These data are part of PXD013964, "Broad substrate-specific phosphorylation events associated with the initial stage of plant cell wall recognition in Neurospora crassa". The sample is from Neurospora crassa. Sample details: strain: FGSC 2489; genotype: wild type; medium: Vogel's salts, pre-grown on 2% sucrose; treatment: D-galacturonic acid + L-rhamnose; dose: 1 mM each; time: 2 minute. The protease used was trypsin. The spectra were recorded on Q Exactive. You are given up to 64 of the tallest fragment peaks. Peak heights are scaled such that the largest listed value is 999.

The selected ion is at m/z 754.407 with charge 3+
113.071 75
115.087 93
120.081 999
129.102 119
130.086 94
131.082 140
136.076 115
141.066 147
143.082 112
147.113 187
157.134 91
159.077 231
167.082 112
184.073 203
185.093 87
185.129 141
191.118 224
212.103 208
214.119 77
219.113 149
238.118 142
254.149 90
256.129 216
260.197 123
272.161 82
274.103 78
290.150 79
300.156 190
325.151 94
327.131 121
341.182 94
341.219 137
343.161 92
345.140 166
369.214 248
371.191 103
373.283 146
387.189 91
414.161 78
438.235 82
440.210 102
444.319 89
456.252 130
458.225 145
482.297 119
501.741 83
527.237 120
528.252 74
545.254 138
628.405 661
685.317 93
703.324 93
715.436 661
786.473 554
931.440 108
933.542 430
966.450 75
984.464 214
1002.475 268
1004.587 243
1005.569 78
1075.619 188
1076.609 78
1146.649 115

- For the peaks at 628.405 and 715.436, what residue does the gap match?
  gap=87.031; residue=serine (S); residue mass=87.032

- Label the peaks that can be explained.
    120.08 imm(F)
  715.44 y(7)
  628.41 y(6)
  786.47 y(8)
  933.54 y(9)
  1002.48 b(11)
  369.21 internal PSAL
  1004.59 y(10)
  159.08 b(2)
  191.12 internal AF-CO
  256.13 internal ASP
  984.46 b(11)-H2O
  212.10 b(3)-H2O
  300.16 internal AID
  1075.62 y(11)
  147.11 y(1)
  345.14 b(4)
  219.11 internal AF
  141.07 b(2)-H2O
  373.28 y(3)
  238.12 internal ASP-H2O
  185.13 internal AI
  131.08 a(2)
  545.25 b(6)
  260.20 y(2)
  327.13 b(4)-H2O
  129.10 y(1)-H2O
  482.30 internal PSALL
  1146.65 y(12)
  167.08 internal SP-H2O
  143.08 internal AA
  931.44 b(10)
  371.19 internal AIDA
  130.09 y(1)-NH3
  703.32 b(8)
  685.32 b(8)-H2O
  115.09 internal AA-CO
  343.16 internal ASPS
  387.19 internal ADSL
  157.13 internal AI-CO
  254.15 internal LSA-H2O
  444.32 y(4)
  185.09 internal SP
  272.16 internal LSA
  290.15 internal AAF
  414.16 b(5)-H2O
  274.10 internal ADS
  214.12 internal AAA

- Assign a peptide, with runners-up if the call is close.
  1. GTADSLSAIDAIAAAFASPSALLK (prob. 99%)